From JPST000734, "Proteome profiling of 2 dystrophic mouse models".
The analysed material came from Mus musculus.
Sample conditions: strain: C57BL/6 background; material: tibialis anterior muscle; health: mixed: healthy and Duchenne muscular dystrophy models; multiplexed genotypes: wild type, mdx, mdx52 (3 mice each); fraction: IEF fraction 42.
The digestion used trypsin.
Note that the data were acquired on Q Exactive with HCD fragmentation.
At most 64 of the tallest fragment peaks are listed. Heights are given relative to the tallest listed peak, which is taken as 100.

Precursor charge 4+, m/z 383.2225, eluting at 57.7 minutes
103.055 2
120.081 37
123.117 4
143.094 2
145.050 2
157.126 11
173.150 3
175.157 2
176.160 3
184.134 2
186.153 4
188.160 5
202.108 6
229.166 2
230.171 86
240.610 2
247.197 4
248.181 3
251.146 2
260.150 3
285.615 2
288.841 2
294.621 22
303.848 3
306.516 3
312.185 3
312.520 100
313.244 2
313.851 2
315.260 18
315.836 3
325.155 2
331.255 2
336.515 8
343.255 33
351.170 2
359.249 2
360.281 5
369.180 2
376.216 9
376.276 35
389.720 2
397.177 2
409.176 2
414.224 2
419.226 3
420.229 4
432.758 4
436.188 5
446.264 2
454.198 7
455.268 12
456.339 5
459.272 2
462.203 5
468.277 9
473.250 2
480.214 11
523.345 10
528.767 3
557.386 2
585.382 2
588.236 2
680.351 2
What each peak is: none
Candidate: unknown